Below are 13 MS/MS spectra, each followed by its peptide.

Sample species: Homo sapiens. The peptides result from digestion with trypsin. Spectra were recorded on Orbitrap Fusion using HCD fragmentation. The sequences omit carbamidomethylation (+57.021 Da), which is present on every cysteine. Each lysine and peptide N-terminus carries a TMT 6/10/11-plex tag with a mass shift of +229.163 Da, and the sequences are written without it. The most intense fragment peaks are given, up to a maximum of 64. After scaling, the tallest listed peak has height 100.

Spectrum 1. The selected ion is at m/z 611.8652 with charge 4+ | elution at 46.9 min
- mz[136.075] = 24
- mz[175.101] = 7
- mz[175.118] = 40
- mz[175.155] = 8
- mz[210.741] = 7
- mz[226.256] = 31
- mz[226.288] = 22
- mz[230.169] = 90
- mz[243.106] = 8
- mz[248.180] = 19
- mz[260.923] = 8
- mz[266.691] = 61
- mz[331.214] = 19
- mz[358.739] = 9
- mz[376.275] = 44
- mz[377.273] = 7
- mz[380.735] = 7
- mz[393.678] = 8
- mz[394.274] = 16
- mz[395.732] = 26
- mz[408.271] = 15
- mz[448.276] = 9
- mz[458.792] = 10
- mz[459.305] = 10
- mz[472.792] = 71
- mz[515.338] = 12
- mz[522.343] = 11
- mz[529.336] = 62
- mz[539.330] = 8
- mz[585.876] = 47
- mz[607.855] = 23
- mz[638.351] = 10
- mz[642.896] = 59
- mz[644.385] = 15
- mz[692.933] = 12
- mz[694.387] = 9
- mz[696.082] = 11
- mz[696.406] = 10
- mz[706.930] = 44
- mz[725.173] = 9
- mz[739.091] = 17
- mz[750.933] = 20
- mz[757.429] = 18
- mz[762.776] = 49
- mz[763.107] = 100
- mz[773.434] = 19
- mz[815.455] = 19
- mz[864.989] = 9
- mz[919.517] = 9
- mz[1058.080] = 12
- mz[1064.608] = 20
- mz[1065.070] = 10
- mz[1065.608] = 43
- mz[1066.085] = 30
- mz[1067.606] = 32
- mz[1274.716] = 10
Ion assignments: y1 at 175.118, y2^2 at 266.691, y3^2 at 331.214, y4^2 at 395.732, y5 at 919.517, y9^2 at 694.387, y10^2 at 750.933, y11^2 at 815.455, y12^2 at 864.989, y13^3 at 696.082, b2^2 at 358.739, b3^2 at 408.271, b4^2 at 472.792, b5^2 at 529.336, b6^2 at 585.876, b7^2 at 642.896, b8^2 at 706.930, y3-17 at 644.385, y4-17 at 773.434, cleaved tag at 230.169
Suggested sequence: EKVELLNQLEEEKR - confident, 99%
Chemical formula: C99[13C]12H189N24[15N]3O33; Precursor error: +2.5 ppm; Bond coverage: 13 of 13; Measured neutral mass: 2443.432 Da

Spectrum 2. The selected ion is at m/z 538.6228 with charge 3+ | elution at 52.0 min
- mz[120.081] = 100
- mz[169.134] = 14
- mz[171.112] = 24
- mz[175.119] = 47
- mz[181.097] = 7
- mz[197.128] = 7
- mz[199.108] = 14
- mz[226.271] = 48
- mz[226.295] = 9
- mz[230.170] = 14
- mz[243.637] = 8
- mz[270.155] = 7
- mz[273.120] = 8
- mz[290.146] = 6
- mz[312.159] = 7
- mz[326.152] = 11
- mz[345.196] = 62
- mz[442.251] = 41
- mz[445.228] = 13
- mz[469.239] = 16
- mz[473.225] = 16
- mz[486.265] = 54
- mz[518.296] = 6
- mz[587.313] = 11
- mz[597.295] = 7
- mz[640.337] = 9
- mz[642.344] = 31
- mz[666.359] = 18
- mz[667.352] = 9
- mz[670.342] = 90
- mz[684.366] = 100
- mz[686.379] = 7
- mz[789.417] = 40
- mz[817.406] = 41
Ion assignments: y1 at 175.119, y2 at 290.146, y4 at 486.265, y4^2 at 243.637, y5 at 587.313, y6 at 684.366, b1 at 345.196, b2 at 442.251, b4 at 670.342, b5 at 817.406, y2-17 at 273.120, y4-17 at 469.239, y6-18 at 666.359, a4 at 642.344, a5 at 789.417, PV-28 internal at 169.134, PT-28 internal at 171.112, PT-18 internal at 181.097, PV internal at 197.128, PT internal at 199.108, PPM internal at 326.152, PPMF internal at 473.225, imm F at 120.081, cleaved tag at 230.170
Suggested sequence: DPPMFIPTPVDR - confident, 99%
Chemical formula: C71[13C]4H117N16[15N]O20S; Precursor error: -1.3 ppm; Bond coverage: 9 of 11; Measured neutral mass: 1612.847 Da

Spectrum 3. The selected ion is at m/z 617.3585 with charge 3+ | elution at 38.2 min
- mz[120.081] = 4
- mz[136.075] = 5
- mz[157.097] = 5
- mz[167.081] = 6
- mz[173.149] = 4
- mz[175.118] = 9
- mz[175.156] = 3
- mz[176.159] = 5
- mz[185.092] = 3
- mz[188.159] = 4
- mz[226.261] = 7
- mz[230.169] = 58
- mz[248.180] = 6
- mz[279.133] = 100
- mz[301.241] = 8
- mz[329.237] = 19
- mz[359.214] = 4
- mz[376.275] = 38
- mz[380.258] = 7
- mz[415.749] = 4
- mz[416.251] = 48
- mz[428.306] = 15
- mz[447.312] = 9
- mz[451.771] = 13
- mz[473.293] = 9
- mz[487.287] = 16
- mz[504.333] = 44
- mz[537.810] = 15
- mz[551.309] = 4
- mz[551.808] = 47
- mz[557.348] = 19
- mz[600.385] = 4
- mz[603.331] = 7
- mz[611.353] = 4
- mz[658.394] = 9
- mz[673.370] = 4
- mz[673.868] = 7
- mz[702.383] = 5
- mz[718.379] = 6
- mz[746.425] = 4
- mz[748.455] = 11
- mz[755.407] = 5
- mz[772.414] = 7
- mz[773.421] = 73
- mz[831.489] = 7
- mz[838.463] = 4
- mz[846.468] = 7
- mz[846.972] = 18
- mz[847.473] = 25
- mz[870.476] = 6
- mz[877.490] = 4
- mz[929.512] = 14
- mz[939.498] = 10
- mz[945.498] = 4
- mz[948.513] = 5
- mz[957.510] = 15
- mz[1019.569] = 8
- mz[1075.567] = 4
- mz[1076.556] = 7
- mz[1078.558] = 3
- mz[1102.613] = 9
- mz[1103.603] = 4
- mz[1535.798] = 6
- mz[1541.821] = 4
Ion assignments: y1 at 376.275, y2 at 447.312, y3 at 504.333, y5 at 748.455, y6 at 877.490, y8 at 1019.569, y10^2 at 746.425, b1 at 359.214, b3 at 831.489, b3^2 at 416.251, b4^2 at 451.771, b5^2 at 487.287, b6 at 1102.613, b6^2 at 551.808, b8^2 at 673.868, b9^2 at 702.383, y4-17 at 600.385, p-18^3 at 611.353, cleaved tag at 230.169
Suggested sequence: EKDAAEMLGAK - confident, 99%
Chemical formula: C72[13C]12H143N16[15N]3O24S; Precursor error: -2.8 ppm; Bond coverage: 8 of 10; Measured neutral mass: 1849.054 Da

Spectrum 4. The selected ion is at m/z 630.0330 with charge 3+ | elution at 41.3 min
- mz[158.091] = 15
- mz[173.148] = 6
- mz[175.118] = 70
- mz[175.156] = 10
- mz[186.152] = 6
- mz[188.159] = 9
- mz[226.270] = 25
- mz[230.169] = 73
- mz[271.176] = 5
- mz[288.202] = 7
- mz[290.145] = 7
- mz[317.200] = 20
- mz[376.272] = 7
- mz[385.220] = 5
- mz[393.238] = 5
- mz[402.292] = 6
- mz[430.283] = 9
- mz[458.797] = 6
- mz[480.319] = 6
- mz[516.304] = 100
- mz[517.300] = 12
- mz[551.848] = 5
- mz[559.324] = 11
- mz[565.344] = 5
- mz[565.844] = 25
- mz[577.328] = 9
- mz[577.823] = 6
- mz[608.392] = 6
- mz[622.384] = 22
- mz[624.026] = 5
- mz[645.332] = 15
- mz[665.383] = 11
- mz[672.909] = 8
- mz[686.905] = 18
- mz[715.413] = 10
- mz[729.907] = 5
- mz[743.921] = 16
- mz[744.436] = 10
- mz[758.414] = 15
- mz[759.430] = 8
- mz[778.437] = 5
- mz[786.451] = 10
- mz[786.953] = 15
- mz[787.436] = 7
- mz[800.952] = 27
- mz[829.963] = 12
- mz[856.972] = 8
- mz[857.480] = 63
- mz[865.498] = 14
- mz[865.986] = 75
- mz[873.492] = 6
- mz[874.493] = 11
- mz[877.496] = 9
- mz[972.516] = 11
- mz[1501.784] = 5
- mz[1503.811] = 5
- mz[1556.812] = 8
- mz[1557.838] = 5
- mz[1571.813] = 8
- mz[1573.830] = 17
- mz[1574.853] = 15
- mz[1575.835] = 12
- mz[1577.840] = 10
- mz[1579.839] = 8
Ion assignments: y1 at 175.118, y2 at 288.202, y6 at 645.332, y7 at 758.414, y8 at 857.480, y9 at 972.516, y10^2 at 665.383, y11^2 at 729.907, y12^2 at 786.451, b1 at 317.200, b2 at 430.283, b3 at 559.324, b4^2 at 458.797, b5^2 at 516.304, b6^2 at 565.844, b7^2 at 622.384, b8^2 at 686.905, b9^2 at 715.413, b10^2 at 743.921, b11^2 at 800.952, y1-17 at 158.091, y2-17 at 271.176, y3-17 at 385.220, a2 at 402.292, p-18^3 at 624.026, cleaved tag at 230.169, y12^2 iso1 at 786.953
Suggested sequence: SLEKDVLEGGNLR - confident, 99%
Chemical formula: C76[13C]8H144N20[15N]2O26; Precursor error: -3.1 ppm; Bond coverage: 12 of 12; Measured neutral mass: 1887.077 Da

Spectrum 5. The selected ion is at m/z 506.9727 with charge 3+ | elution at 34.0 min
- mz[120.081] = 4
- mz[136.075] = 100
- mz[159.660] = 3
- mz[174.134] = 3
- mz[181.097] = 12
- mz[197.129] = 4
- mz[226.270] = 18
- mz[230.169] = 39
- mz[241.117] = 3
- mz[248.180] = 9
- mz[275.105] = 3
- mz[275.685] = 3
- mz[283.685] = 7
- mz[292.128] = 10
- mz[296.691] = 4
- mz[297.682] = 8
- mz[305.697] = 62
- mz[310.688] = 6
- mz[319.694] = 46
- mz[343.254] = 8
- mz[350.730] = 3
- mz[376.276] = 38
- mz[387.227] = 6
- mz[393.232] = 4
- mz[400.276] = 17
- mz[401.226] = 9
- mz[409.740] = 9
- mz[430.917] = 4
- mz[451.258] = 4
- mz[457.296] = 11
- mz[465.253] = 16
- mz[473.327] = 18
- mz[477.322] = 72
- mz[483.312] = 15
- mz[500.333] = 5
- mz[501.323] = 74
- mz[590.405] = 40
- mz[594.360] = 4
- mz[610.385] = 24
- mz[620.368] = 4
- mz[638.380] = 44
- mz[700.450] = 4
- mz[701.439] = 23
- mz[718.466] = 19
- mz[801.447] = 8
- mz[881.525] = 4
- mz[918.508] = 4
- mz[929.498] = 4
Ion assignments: y1 at 376.276, y2 at 477.322, y3 at 590.405, y4 at 718.466, y5 at 881.525, b1 at 343.254, b2 at 400.276, b3 at 501.323, b4 at 638.380, b4^2 at 319.694, b5 at 801.447, b5^2 at 401.226, b6 at 929.498, b6^2 at 465.253, y4-18 at 700.450, y4-17 at 701.439, y4-18^2 at 350.730, b3-18 at 483.312, b4-18 at 620.368, b4-18^2 at 310.688, a3 at 473.327, a4 at 610.385, YQ internal at 292.128, imm Y at 136.075, cleaved tag at 230.169
Suggested sequence: LGTHYQITK - confident, 99%
Chemical formula: C64[13C]8H117N15[15N]2O18; Precursor error: -0.6 ppm; Bond coverage: 8 of 8; Measured neutral mass: 1517.896 Da

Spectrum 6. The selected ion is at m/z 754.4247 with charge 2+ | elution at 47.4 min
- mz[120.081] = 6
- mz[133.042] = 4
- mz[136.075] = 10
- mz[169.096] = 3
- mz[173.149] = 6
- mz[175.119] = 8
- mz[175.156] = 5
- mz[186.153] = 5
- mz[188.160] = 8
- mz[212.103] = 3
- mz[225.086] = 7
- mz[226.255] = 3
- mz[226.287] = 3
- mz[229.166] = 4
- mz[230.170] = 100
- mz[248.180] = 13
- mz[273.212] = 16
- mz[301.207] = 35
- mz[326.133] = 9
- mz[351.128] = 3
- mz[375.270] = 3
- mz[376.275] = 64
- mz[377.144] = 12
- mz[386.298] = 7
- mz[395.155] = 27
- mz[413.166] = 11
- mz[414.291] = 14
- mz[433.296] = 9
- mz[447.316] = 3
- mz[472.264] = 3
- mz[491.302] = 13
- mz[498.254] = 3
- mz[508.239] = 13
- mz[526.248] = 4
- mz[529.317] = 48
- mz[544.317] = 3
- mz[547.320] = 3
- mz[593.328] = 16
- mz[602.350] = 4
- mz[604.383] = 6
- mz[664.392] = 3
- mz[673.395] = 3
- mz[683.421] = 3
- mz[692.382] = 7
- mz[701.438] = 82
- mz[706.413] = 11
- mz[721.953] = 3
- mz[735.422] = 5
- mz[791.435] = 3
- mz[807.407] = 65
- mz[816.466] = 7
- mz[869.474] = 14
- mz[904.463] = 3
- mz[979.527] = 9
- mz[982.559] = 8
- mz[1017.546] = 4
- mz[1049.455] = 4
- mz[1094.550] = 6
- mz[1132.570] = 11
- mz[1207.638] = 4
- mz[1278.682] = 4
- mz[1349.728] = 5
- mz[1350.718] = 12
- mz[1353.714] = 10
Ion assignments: y1 at 376.275, y2 at 491.302, y3 at 604.383, y4 at 701.438, y5 at 816.466, y6 at 979.527, y7 at 1094.550, y8 at 1207.638, b1 at 301.207, b2 at 414.291, b3 at 529.317, b4 at 692.382, b5 at 807.407, b6 at 904.463, b7 at 1017.546, b8 at 1132.570, y4-18 at 683.421, a1 at 273.212, a2 at 386.298, imm Y at 136.075, cleaved tag at 230.170
Suggested sequence: AIDYDPLDK - confident, 99%
Chemical formula: C63[13C]8H112N12[15N]2O21; Precursor error: +0.9 ppm; Bond coverage: 8 of 8; Measured neutral mass: 1506.835 Da

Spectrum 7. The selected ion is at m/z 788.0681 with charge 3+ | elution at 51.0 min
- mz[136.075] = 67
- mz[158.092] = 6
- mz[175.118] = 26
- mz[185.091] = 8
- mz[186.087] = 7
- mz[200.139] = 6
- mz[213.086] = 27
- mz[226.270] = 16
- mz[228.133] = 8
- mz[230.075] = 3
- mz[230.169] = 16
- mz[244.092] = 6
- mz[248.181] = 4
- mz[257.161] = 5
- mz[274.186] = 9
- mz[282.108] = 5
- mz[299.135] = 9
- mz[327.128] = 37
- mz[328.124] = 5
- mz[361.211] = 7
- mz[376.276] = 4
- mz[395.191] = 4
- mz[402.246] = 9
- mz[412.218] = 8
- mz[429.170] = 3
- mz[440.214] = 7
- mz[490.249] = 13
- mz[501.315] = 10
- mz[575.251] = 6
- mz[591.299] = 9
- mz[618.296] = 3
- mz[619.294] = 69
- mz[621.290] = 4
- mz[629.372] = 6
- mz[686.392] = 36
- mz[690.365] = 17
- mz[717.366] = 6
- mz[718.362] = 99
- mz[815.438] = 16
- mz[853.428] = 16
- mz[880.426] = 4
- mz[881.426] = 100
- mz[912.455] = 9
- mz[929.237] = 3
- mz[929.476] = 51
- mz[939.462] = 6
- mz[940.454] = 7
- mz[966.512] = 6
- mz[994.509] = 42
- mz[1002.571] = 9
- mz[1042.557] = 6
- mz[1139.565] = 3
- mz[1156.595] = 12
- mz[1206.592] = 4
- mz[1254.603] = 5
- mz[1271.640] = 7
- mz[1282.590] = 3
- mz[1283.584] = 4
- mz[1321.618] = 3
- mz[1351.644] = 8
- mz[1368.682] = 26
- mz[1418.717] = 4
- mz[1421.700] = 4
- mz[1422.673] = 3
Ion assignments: y1 at 175.118, y2 at 274.186, y3 at 402.246, y4 at 501.315, y5 at 629.372, y6 at 686.392, y7 at 815.438, y8 at 929.476, y9 at 1042.557, y10 at 1156.595, y11 at 1271.640, y12 at 1368.682, b1 at 361.211, b2 at 490.249, b3 at 619.294, b4 at 718.362, b5 at 881.426, b6 at 994.509, b8 at 1206.592, y1-17 at 158.092, y2-17 at 257.161, y8-17 at 912.455, y11-17 at 1254.603, y12-17 at 1351.644, a3 at 591.299, a4 at 690.365, a5 at 853.428, a6 at 966.512, PD-28 internal at 185.091, GQ internal at 186.087, NI-28 internal at 200.139, PD internal at 213.086, NI internal at 228.133, DN internal at 230.075, NE internal at 244.092, PDN internal at 327.128, NEGQ internal at 429.170, LPDN internal at 440.214, imm Y at 136.075, cleaved tag at 230.169
Suggested sequence: MEEVYLPDNINEGQVQVR - confident, 99%
Chemical formula: C99[13C]4H165N26[15N]O34S; Precursor error: -0.5 ppm; Bond coverage: 17 of 17; Measured neutral mass: 2361.182 Da

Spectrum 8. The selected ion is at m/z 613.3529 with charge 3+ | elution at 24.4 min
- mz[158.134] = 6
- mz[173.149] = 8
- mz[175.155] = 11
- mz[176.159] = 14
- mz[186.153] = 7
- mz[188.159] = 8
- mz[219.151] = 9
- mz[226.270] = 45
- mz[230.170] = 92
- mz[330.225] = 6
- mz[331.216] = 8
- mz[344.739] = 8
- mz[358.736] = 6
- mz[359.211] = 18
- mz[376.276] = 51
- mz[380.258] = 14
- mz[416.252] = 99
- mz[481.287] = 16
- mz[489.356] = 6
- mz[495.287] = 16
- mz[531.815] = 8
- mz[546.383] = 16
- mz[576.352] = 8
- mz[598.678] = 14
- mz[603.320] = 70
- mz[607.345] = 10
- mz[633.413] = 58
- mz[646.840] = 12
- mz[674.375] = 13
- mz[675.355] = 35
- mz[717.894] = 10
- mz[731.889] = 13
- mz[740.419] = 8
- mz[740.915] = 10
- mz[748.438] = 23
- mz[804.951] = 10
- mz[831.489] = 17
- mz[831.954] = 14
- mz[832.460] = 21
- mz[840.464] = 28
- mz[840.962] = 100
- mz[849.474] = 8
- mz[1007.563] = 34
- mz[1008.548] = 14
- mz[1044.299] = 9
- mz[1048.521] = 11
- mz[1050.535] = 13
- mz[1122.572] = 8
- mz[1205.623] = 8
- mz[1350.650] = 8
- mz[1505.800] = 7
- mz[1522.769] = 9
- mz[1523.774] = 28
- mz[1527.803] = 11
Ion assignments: y1 at 376.276, y2 at 489.356, y3 at 546.383, y4 at 633.413, y5 at 748.438, y6 at 849.474, y8 at 1007.563, y9 at 1122.572, y10^2 at 740.419, b1 at 359.211, b2^2 at 358.736, b3 at 831.489, b3^2 at 416.252, b5^2 at 495.287, b7 at 1205.623, b7^2 at 603.320, b8^2 at 646.840, b9^2 at 675.355, b10^2 at 731.889, y6-17 at 832.460, a1 at 331.216, p-18^3 at 607.345, cleaved tag at 230.170, y10^2 iso1 at 740.915
Suggested sequence: EKDGTTDSGIK - confident, 99%
Chemical formula: C70[13C]12H139N16[15N]3O27; Precursor error: -1.8 ppm; Bond coverage: 9 of 10; Measured neutral mass: 1837.037 Da

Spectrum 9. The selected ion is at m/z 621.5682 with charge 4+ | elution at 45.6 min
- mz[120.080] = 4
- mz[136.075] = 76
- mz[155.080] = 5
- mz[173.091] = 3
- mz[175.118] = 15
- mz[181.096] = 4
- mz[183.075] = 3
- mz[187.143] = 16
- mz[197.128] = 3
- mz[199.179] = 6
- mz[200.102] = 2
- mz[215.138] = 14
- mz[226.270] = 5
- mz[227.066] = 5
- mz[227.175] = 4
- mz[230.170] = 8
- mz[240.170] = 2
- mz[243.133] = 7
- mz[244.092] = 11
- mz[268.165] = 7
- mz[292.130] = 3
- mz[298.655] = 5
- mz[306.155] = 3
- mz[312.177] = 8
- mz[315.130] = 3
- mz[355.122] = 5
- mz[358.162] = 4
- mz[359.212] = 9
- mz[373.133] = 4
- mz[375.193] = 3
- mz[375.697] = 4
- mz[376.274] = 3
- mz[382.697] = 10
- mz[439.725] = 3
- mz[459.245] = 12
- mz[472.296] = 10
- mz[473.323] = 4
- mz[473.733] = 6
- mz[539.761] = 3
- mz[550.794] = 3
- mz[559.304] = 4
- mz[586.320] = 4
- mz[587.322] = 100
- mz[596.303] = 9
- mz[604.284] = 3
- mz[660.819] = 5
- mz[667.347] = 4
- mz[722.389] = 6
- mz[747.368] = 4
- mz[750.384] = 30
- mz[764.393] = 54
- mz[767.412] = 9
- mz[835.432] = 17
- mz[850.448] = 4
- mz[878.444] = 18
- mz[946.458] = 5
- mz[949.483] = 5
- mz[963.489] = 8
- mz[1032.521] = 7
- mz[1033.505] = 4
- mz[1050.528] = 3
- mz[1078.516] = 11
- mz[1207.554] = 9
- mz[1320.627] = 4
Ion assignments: y1 at 175.118, y2 at 312.177, y3 at 459.245, y4 at 596.303, y4^2 at 298.655, y5 at 667.347, y6 at 764.393, y6^2 at 382.697, y7 at 835.432, y8 at 963.489, y9 at 1078.516, y9^2 at 539.761, y10 at 1207.554, y10^2 at 604.284, y11^2 at 660.819, b1 at 359.212, b2 at 472.296, b3 at 587.322, b4 at 750.384, b5 at 878.444, b6 at 949.483, b7 at 1050.528, y6-17 at 747.368, y8-17 at 946.458, y8-17^2 at 473.733, b7-18 at 1032.521, b7-17 at 1033.505, a4 at 722.389, a5 at 850.448, AT-18 internal at 155.080, AT internal at 173.091, TL-28 internal at 187.143, TL-18 internal at 197.128, LL-28 internal at 199.179, QA internal at 200.102, TL internal at 215.138, LL internal at 227.175, LE internal at 243.133, DQ internal at 244.092, YQ internal at 292.130, PAH internal at 306.155, DQA internal at 315.130, EDQ-18 internal at 355.122, LED internal at 358.162, EDQ internal at 373.133, imm F at 120.080, imm Y at 136.075, cleaved tag at 230.170
Suggested sequence: ELDYQATLLEDQAPAHFHR - confident, 99%
Chemical formula: C108[13C]4H168N29[15N]O34; Precursor error: -0.3 ppm; Bond coverage: 18 of 18; Measured neutral mass: 2482.244 Da

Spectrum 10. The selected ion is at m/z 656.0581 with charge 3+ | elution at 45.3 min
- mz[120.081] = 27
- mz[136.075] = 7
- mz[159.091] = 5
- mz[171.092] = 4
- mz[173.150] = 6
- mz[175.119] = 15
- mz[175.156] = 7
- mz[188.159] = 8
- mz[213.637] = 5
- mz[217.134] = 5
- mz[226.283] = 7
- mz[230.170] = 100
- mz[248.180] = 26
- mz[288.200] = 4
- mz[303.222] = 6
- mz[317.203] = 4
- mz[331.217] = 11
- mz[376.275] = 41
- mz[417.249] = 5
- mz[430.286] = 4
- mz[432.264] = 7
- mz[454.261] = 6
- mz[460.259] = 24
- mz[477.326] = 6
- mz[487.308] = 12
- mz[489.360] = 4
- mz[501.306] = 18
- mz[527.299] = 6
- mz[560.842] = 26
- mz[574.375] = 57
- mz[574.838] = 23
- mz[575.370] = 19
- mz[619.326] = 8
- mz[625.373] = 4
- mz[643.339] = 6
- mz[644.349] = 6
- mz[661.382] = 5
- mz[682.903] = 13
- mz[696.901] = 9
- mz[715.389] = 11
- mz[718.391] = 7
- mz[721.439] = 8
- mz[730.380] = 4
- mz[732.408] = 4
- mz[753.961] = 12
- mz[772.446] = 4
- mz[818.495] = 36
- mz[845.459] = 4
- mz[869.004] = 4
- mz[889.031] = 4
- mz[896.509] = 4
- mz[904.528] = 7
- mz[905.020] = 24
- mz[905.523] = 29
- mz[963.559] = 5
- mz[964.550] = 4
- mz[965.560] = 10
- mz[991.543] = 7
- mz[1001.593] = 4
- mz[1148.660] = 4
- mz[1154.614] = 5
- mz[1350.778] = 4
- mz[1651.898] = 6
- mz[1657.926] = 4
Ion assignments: y1 at 376.275, y2 at 477.326, y3 at 574.375, y4 at 721.439, y5 at 818.495, y6 at 965.560, y9^2 at 753.961, b1 at 331.217, b2 at 460.259, b4 at 644.349, b5 at 1001.593, b5^2 at 501.306, b6 at 1148.660, b6^2 at 574.838, b8^2 at 696.901, a1 at 303.222, a2 at 432.264, imm F at 120.081, cleaved tag at 230.170
Suggested sequence: TEPSKFPFPTK - confident, 99%
Chemical formula: C85[13C]12H151N16[15N]3O23; Precursor error: -1.0 ppm; Bond coverage: 9 of 10; Measured neutral mass: 1965.152 Da

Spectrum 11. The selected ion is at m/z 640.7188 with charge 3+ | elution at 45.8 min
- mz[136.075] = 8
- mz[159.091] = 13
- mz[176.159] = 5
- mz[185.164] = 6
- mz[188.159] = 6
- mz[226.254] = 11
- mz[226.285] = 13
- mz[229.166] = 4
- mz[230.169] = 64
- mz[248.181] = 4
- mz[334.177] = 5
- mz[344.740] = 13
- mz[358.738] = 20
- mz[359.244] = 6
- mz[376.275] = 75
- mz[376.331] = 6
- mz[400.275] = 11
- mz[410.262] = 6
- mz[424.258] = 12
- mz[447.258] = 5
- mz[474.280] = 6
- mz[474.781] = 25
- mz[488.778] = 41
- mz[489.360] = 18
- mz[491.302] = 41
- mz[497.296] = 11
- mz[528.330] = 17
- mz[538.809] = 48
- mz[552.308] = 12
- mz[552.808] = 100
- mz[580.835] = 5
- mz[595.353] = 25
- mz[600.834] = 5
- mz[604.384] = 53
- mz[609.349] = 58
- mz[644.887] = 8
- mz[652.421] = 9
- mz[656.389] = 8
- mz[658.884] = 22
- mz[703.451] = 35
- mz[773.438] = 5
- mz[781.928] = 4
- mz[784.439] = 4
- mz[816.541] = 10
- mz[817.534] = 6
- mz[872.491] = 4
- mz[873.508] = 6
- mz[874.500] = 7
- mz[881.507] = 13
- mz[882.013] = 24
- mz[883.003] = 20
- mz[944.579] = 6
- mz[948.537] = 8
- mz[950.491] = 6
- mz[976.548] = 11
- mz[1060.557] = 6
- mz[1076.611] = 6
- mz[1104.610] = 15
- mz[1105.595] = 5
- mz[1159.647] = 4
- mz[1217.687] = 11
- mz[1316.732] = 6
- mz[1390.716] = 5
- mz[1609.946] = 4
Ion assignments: y1 at 376.275, y2 at 491.302, y3 at 604.384, y4 at 703.451, y5 at 816.541, b2^2 at 358.738, b3^2 at 424.258, b4 at 976.548, b4^2 at 488.778, b5 at 1104.610, b5^2 at 552.808, b6 at 1217.687, b6^2 at 609.349, b7^2 at 658.884, y1-17 at 359.244, b6-17^2 at 600.834, a5 at 1076.611, cleaved tag at 230.169
Suggested sequence: KEMEQLVLDK - confident, 99%
Chemical formula: C77[13C]12H153N16[15N]3O24S; Precursor error: -1.3 ppm; Bond coverage: 8 of 9; Measured neutral mass: 1919.135 Da

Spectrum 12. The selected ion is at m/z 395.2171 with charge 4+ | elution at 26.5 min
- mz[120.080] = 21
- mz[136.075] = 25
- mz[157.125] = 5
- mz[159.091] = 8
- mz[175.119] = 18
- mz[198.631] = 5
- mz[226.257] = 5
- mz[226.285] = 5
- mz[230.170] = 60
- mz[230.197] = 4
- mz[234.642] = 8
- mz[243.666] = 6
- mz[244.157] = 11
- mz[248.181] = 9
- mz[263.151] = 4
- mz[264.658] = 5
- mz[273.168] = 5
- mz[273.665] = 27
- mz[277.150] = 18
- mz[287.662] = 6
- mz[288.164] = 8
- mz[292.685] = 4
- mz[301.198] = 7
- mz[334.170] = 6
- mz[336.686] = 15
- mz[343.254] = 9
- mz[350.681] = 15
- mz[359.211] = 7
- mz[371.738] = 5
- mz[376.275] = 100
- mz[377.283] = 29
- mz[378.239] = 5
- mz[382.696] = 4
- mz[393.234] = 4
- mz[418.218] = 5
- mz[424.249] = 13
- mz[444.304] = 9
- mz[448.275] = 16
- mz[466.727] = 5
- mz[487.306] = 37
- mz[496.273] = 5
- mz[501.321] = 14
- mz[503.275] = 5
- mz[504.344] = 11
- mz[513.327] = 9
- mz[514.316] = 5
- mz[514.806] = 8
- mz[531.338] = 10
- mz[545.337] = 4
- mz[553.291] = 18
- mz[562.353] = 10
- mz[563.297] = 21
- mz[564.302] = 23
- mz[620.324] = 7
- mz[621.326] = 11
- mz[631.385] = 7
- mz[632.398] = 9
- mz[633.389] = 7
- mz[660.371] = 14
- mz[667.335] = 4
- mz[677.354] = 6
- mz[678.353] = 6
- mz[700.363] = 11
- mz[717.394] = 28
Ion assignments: y1 at 376.275, y3^2 at 301.198, b2 at 424.249, b3 at 553.291, b3^2 at 277.150, b4 at 700.363, b4^2 at 350.681, y2-17 at 487.306, y2-17^2 at 244.157, y3-17^2 at 292.685, imm F at 120.080, imm Y at 136.075, cleaved tag at 230.170
Suggested sequence: GHEFYNPQK - confident, 99%
Chemical formula: C67[13C]8H110N16[15N]2O19; Precursor error: -0.7 ppm; Bond coverage: 5 of 8; Measured neutral mass: 1576.839 Da

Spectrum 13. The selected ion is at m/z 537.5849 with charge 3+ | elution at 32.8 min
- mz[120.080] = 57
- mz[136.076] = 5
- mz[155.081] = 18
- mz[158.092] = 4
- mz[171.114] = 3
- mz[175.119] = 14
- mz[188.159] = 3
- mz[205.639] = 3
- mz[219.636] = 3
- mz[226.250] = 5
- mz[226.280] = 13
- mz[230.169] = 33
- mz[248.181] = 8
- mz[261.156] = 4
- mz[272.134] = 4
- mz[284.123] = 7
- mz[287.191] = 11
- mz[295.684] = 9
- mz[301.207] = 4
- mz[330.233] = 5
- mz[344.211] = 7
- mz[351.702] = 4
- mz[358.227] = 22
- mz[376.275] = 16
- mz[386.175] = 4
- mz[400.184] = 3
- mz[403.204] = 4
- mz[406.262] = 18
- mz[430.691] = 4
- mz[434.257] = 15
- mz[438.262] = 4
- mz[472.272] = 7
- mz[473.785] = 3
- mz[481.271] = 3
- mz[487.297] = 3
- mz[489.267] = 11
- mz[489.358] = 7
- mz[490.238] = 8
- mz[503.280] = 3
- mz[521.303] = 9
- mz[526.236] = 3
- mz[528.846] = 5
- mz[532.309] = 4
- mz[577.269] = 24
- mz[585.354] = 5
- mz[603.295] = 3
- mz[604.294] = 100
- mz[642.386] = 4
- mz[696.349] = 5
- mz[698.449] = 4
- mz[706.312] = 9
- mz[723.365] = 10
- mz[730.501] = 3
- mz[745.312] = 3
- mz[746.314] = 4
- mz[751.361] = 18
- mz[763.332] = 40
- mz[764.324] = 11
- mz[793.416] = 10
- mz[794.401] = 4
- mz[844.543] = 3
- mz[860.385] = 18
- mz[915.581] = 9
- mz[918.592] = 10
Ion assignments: y1 at 175.119, y3 at 403.204, y4 at 490.238, y5 at 577.269, y6 at 706.312, y7 at 763.332, y8 at 860.385, y8^2 at 430.691, b1 at 358.227, b2 at 489.267, b3 at 604.294, b4 at 751.361, y1-17 at 158.092, y2-17 at 272.134, y3-17 at 386.175, y7-18 at 745.312, y7-17 at 746.314, a1 at 330.233, a4 at 723.365, PG internal at 155.081, PGE internal at 284.123, imm F at 120.080, cleaved tag at 230.169
Suggested sequence: QMDFPGESSNNR - confident, 99%
Chemical formula: C63[13C]4H104N19[15N]O24S; Precursor error: -1.8 ppm; Bond coverage: 10 of 11; Measured neutral mass: 1609.733 Da